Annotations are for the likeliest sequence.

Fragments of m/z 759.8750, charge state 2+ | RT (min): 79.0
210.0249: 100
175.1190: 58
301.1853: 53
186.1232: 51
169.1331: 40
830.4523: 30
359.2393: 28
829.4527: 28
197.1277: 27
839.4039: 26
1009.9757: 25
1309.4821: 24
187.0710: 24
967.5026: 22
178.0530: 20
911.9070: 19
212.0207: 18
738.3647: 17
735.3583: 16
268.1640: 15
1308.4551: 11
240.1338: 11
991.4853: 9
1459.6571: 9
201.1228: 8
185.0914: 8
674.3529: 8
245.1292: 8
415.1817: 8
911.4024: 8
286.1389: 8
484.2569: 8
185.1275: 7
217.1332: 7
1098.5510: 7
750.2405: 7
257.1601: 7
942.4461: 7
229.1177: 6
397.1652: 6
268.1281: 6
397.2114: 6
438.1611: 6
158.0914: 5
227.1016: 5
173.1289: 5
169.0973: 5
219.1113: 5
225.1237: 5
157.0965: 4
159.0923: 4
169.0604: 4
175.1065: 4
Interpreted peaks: y3 +PGK (301.19) | y7 (735.36) | y10 +GQA (991.49) | b2 +EG (187.07) | b3 +V (286.14) | b4 +E (415.18) | y2-H2O (186.12) | b2-H2O (169.06) | b3-H2O (268.13) | b4-H2O (397.17)
Likeliest peptide: EGVELGQAGFTEPGK
Estimated probability: 90%
Not ruled out: none
Mods: none
Chemical formula: C66H103N17O24
Theoretical neutral mass: 1517.7362 Da
Matched intensity: 22%
Bonds covered: 6 of 14
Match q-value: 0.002
Protein: DUF177 domain-containing protein (SPO2491, Q5LQJ8)
Residues: 163-177
Taxon: Ruegeria pomeroyi
Order not fixed by the main ion series: E1-G2, G6-A8, G9-E12, P13-K15

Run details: Organisms in this study: Alteromonas macleodii and Ruegeria pomeroyi DSS-3. Conditions of this sample: strain: DSS-3; material: cells; medium: acetate. The digest was prepared with trypsin. Instrument: Orbitrap Fusion.